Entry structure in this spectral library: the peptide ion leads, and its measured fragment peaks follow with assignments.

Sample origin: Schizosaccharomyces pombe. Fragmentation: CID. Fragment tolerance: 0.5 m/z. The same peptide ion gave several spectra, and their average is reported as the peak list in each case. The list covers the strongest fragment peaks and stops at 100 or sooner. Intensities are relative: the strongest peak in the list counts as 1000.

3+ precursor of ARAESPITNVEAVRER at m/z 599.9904
#1 211.10	85
#2 226.10	113
#3 297.70	90
#4 315.70	241
#5 413.90	107 (b8(2+))
#6 428.30	207 (b4)
#7 455.90	99
#8 462.50	85
#9 470.00	167
#10 473.90	83
#11 478.70	141
#12 497.50	149
#13 498.40	110
#14 515.30	269 (b5)
#15 516.40	98 (b5 iso1)
#16 527.60	102
#17 535.30	89
#18 537.30	518 (y9(2+))
#19 538.30	111
#20 540.90	98
#21 542.50	196
#22 544.00	79
#23 545.00	136
#24 550.70	69
#25 552.80	79
#26 555.10	400
#27 556.20	250
#28 558.50	121
#29 559.20	156 (y4)
#30 560.40	73
#31 561.90	176
#32 563.80	112
#33 566.20	126
#34 568.00	408
#35 569.30	408
#36 571.10	376
#37 572.30	238
#38 573.30	771
#39 574.40	209
#40 612.40	78
#41 613.40	243
#42 614.40	107
#43 626.50	196
#44 630.40	90 (y5)
#45 634.40	69
#46 635.70	69
#47 642.50	374 (y11(2+))
#48 643.30	167
#49 663.30	123
#50 671.80	106
#51 677.50	115
#52 686.00	924 (y12(2+))
#53 687.00	165
#54 689.00	135
#55 695.50	187
#56 697.70	276
#57 699.50	276
#58 705.50	118
#59 708.40	110 (b7-NH3)
#60 711.10	171
#61 715.10	71
#62 717.40	149
#63 718.10	96
#64 724.90	116
#65 725.40	548 (b7)
#66 726.50	221 (b7 iso1)
#67 729.60	115
#68 734.80	94
#69 740.60	135
#70 742.30	604
#71 743.50	119
#72 748.30	380 (b14(2+))
#73 750.60	367 (y13(2+))
#74 751.50	149
#75 755.60	76
#76 756.50	171
#77 757.50	262
#78 759.40	210 (y6)
#79 760.50	259
#80 761.70	230
#81 764.00	83
#82 777.20	332
#83 778.10	693
#84 778.90	476
#85 780.70	96
#86 781.60	77
#87 786.10	1000 (y14(2+))
#88 787.00	193
#89 798.30	374
#90 799.30	297
#91 808.80	95
#92 812.60	381 (b15(2+))
#93 813.70	152
#94 821.50	281
#95 826.50	168 (b8)
#96 912.70	69
#97 940.50	236 (b9)
#98 955.60	78 (y8-NH3)
#99 956.70	104
#100 1057.60	67
Confidence in the match: secure

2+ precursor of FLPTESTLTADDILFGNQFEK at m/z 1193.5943
#1 423.10	56 (y3)
#2 485.40	12
#3 533.40	36
#4 534.50	37
#5 551.40	38 (y4)
#6 588.20	26 (b5)
#7 589.50	25
#8 628.50	37
#9 665.50	71
#10 666.50	19
#11 705.40	47 (y6-NH3)
#12 722.40	533 (y6)
#13 723.40	80 (y6 iso1)
#14 740.30	27
#15 775.50	42
#16 853.30	68
#17 858.70	24
#18 869.40	646 (y7)
#19 870.40	194 (y7 iso1)
#20 871.60	128
#21 872.50	33
#22 889.50	88 (b8)
#23 890.50	47 (b8 iso1)
#24 898.20	25
#25 916.50	48
#26 931.60	15
#27 949.10	55
#28 954.40	63
#29 965.50	43 (y8-NH3)
#30 972.60	79 (b9-H2O)
#31 982.50	497 (y8)
#32 983.50	110 (y8 iso1)
#33 990.50	68 (b9)
#34 1011.60	27
#35 1025.60	90
#36 1026.90	43
#37 1031.60	49
#38 1033.10	36
#39 1043.50	122 (b10-H2O)
#40 1045.50	79
#41 1055.30	158
#42 1061.40	84 (b10)
#43 1063.70	1000 (y19(2+))
#44 1095.50	97 (y9)
#45 1096.60	53 (y9 iso1)
#46 1140.50	37
#47 1158.50	48 (b11-H2O)
#48 1162.80	44
#49 1175.70	296
#50 1176.60	125 (b11)
#51 1210.60	47 (y10)
#52 1239.70	47
#53 1291.40	49
#54 1307.80	46
#55 1325.80	317 (y11)
#56 1326.60	147
#57 1352.30	43
#58 1368.70	68
#59 1369.70	55
#60 1386.60	137 (b13-H2O)
#61 1387.80	62
#62 1396.70	319 (y12)
#63 1397.70	146 (y12 iso1)
#64 1404.60	152 (b13)
#65 1405.90	94
#66 1456.80	22
#67 1479.60	27
#68 1481.60	90
#69 1497.70	544 (y13)
#70 1498.70	252 (y13 iso1)
#71 1499.80	151
#72 1501.00	68
#73 1517.70	163 (b14)
#74 1518.80	85 (b14 iso1)
#75 1610.80	129 (y14)
#76 1611.80	60 (y14 iso1)
#77 1628.90	54
#78 1646.90	125 (b15-H2O)
#79 1647.80	79 (b15-H2O iso1)
#80 1664.80	183 (b15)
#81 1665.70	148 (b15 iso1)
#82 1704.20	52
#83 1711.90	63 (y15)
#84 1712.90	56 (y15 iso1)
#85 1721.60	40
#86 1722.80	52
#87 1782.00	40
#88 1798.90	77 (y16)
#89 1799.90	64 (y16 iso1)
#90 1835.90	61 (b17)
#91 1837.00	68 (b17 iso1)
#92 1964.00	59 (b18)
#93 1965.00	117
Confidence in the match: secure

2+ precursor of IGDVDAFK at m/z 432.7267
#1 147.00	16
#2 171.10	203 (b2)
#3 187.10	19
#4 258.40	17
#5 277.00	21
#6 282.50	23
#7 287.20	21
#8 290.60	33
#9 294.70	31
#10 327.40	24
#11 344.30	52
#12 357.50	62
#13 359.50	30
#14 361.20	41
#15 365.20	82 (y3)
#16 368.60	223
#17 381.20	29
#18 385.10	34 (b4)
#19 388.30	26
#20 389.10	25
#21 406.70	29
#22 409.40	61
#23 410.80	86
#24 414.20	125
#25 415.30	137
#26 418.40	54
#27 421.00	81
#28 423.90	312 (precursor-H2O(2+))
#29 426.30	64
#30 427.80	32
#31 455.30	19
#32 460.30	56
#33 474.40	44
#34 476.30	59
#35 480.30	233 (y4)
#36 483.20	20
#37 486.90	31
#38 492.40	27
#39 513.00	41
#40 518.10	22
#41 532.30	46
#42 539.80	29
#43 541.20	194
#44 542.00	99
#45 545.80	57
#46 560.60	20
#47 567.10	30
#48 571.20	51 (b6)
#49 575.40	25
#50 579.40	203 (y5)
#51 580.50	34 (y5 iso1)
#52 622.80	18
#53 643.40	21
#54 694.30	917 (y6)
#55 695.40	193 (y6 iso1)
#56 700.30	36 (b7-H2O)
#57 702.50	12
#58 718.50	40
#59 751.40	1000 (y7)
#60 752.40	409 (y7 iso1)
Confidence in the match: secure

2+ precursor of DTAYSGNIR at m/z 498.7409
#1 175.00	123 (y1)
#2 181.20	61
#3 188.90	53
#4 199.00	101 (b2-H2O)
#5 214.10	29
#6 217.20	79 (b2)
#7 225.20	31
#8 228.10	25
#9 237.00	120
#10 240.10	35
#11 270.10	186 (b3-H2O or y2-H2O)
#12 288.30	115 (y2 or b3)
#13 296.20	68
#14 323.90	32
#15 334.90	51
#16 352.90	44
#17 369.50	42
#18 373.30	124
#19 376.50	51
#20 381.70	144
#21 385.30	60
#22 386.20	32
#23 390.90	76
#24 395.10	63
#25 398.10	47
#26 399.30	33
#27 401.20	71
#28 405.30	29
#29 406.10	91
#30 410.10	142
#31 411.30	57
#32 414.30	27
#33 423.30	149
#34 424.10	29
#35 426.00	120
#36 429.10	54
#37 433.60	49
#38 434.20	45
#39 435.20	110
#40 437.00	144
#41 437.80	43
#42 440.30	30
#43 442.90	54
#44 444.20	48
#45 446.40	39
#46 448.00	36
#47 449.60	64
#48 451.30	164 (b4)
#49 452.80	107
#50 454.30	29
#51 456.60	71
#52 457.90	83
#53 459.30	268 (y4)
#54 462.50	125
#55 463.40	297
#56 465.60	109
#57 467.60	148
#58 468.80	60
#59 470.20	96
#60 472.00	171
#61 473.50	65
#62 475.10	51
#63 476.50	99
#64 480.40	583
#65 481.30	222
#66 482.40	60
#67 487.50	82
#68 489.90	1000 (precursor-H2O(2+))
#69 520.20	101 (b5-H2O)
#70 528.20	25
#71 538.30	111 (b5)
#72 546.30	717 (y5)
#73 547.70	95
#74 560.50	38
#75 570.10	31
#76 580.70	60
#77 586.50	50
#78 606.10	172
#79 607.50	28
#80 617.90	27
#81 622.80	43
#82 633.40	27
#83 645.20	52
#84 650.90	49
#85 669.00	75
#86 676.20	35
#87 690.70	44
#88 691.90	52
#89 705.60	57
#90 709.40	656 (y6)
#91 742.00	56
#92 749.40	25
#93 752.70	32
#94 762.40	40 (y7-H2O)
#95 780.40	453 (y7)
#96 811.10	47
#97 822.50	78 (b8)
#98 823.30	31
#99 827.40	39
#100 850.40	49
Confidence in the match: secure

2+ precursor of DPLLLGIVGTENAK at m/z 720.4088
#1 308.20	25 (b3-H2O)
#2 315.10	32
#3 324.30	31
#4 326.20	106 (b3)
#5 332.20	80 (y3)
#6 399.20	24
#7 409.20	24
#8 411.30	27 (a4)
#9 437.30	31
#10 439.30	228 (b4)
#11 440.40	23 (b4 iso1)
#12 443.30	34 (y4-H2O)
#13 461.30	99 (y4)
#14 466.40	30
#15 494.30	34
#16 507.40	31
#17 512.40	30
#18 524.30	34 (a5)
#19 534.20	26
#20 537.20	47
#21 544.40	28
#22 545.20	26
#23 552.30	440 (b5)
#24 553.50	56
#25 554.50	36
#26 555.30	38
#27 562.30	333 (y5)
#28 563.40	37 (y5 iso1)
#29 572.30	29
#30 590.40	30
#31 601.30	161 (y6-H2O)
#32 602.20	44
#33 605.60	55
#34 607.50	46
#35 609.40	236 (b6)
#36 610.40	47 (b6 iso1)
#37 615.00	29
#38 619.30	1000 (y6)
#39 620.40	80 (y6 iso1)
#40 647.60	31
#41 653.80	44
#42 657.30	43
#43 667.50	69
#44 670.40	33
#45 674.50	37
#46 676.40	91
#47 677.50	47
#48 680.40	31
#49 682.30	39
#50 683.20	40
#51 684.50	96
#52 685.20	289
#53 688.40	42
#54 689.50	56
#55 691.00	31
#56 694.50	70 (a7)
#57 698.10	52
#58 700.40	130 (y7-H2O)
#59 701.30	113
#60 702.70	245
#61 703.80	78
#62 704.50	56 (b7-H2O)
#63 706.40	46
#64 708.10	116
#65 708.80	106
#66 711.50	398 (precursor-H2O(2+))
#67 712.10	48
#68 722.50	33 (b7)
#69 788.70	39
#70 793.50	32 (a8)
#71 803.50	34 (b8-H2O)
#72 812.60	29
#73 821.50	921 (b8)
#74 822.40	116 (b8 iso1)
#75 831.50	161 (y8)
#76 832.50	37 (y8 iso1)
#77 845.00	23
#78 860.50	31 (b9-H2O)
#79 870.60	66
#80 871.60	30
#81 878.50	317 (b9)
#82 879.60	57 (b9 iso1)
#83 888.50	820 (y9)
#84 889.50	94 (y9 iso1)
#85 927.70	32
#86 953.20	26
#87 961.60	56 (b10-H2O)
#88 968.30	23
#89 979.50	122 (b10)
#90 983.50	40
#91 984.50	26
#92 1001.50	437 (y10)
#93 1002.60	62 (y10 iso1)
#94 1090.50	93
#95 1091.60	25
#96 1108.50	63
#97 1114.70	60 (y11)
#98 1222.60	47 (b12)
#99 1293.60	88 (b13)
#100 1294.70	31 (b13 iso1)
Confidence in the match: secure

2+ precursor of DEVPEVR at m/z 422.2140
#1 181.00	14
#2 217.10	47 (a2)
#3 245.10	281 (b2)
#4 246.20	11
#5 250.70	17
#6 274.20	15
#7 299.00	16
#8 316.00	35
#9 342.30	11
#10 344.20	394 (b3)
#11 345.30	12
#12 350.20	18
#13 357.50	15
#14 363.10	10
#15 372.80	11
#16 373.50	13
#17 374.30	11
#18 387.30	11
#19 392.00	14
#20 393.30	14
#21 399.50	47
#22 403.50	46
#23 404.50	96
#24 405.40	23
#25 408.10	15
#26 410.10	72
#27 412.90	160 (precursor-H2O(2+))
#28 413.70	69
#29 415.70	23
#30 500.30	1000 (y4)
#31 501.40	53 (y4 iso1)
#32 515.00	13
#33 566.70	13
#34 585.40	11
#35 599.30	271 (y5)
#36 600.50	38
#37 616.30	13
Confidence in the match: probable